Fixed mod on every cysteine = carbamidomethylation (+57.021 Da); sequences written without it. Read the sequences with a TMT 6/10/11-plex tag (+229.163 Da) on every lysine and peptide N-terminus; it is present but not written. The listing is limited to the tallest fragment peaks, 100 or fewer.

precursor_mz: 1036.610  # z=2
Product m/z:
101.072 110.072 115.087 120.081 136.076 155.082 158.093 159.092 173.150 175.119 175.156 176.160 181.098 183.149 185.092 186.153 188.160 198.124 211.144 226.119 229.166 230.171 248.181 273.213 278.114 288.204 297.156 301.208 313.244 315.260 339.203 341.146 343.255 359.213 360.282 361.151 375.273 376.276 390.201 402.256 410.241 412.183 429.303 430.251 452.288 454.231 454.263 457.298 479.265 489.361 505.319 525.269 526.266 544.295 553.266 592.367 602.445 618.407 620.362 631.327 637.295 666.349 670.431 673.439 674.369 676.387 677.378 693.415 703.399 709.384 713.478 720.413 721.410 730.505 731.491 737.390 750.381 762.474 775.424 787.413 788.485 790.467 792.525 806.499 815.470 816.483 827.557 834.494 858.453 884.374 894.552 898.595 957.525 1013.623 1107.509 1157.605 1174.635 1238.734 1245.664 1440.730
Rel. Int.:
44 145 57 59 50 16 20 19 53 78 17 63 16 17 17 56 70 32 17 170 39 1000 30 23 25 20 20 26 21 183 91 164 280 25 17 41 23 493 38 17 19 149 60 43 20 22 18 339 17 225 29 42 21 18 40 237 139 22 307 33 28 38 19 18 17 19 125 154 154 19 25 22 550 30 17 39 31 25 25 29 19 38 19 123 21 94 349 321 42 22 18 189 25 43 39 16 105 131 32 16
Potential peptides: {"LNYTLPQDAPQLLK": "90%"}
Mods: only the fixed ones
Chemical formula: C90[13C]8H160N20[15N]2O26
Share of listed intensity explained: 76%
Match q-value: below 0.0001
Protein's organism: Mus musculus
Precursor neutral mass: 2071.205 Da
Annotated peaks:
- 376.276: y1
- 489.361: y2
- 602.445: y3
- 730.505: y4
- 827.557: y5
- 898.595: y6
- 1013.623: y7
- 1238.734: y9
- 343.255: b1
- 457.298: b2
- 620.362: b3
- 721.410: b4
- 834.494: b5
- 1174.635: b8
- 1245.664: b9
- 713.478: y4-NH3
- 703.399: b4-H2O
- 816.483: b5-H2O
- 1157.605: b8-NH3
- 315.260: a1
- 429.303: a2
- 592.367: a3
- 693.415: a4
- 806.499: a5
- 183.149: int(LP-CO)
- 198.124: int(PQ-CO)
- 211.144: int(LP)
- 226.119: int(PQ)
- 278.114: int(NY)
- 297.156: int(APQ)
- 339.203: int(LPQ)
- 341.146: int(PQD)
- 410.241: int(APQL)
- 412.183: int(PQDA)
- 452.288: int(PQLL)
- 454.231: int(LPQD)
- 637.295: int(PQDAPQ)
- 101.072: immonium Q
- 136.076: immonium Y
- 230.171: whole tag

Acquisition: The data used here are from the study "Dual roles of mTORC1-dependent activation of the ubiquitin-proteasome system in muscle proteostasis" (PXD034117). Biological source: Mus musculus. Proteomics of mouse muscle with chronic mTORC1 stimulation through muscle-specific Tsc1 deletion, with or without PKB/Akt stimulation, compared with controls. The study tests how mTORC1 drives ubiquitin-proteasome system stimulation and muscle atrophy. Recorded for this sample: material: skeletal muscle. Proteins were subjected to digestion with trypsin. Note that the instrument was Q Exactive HF.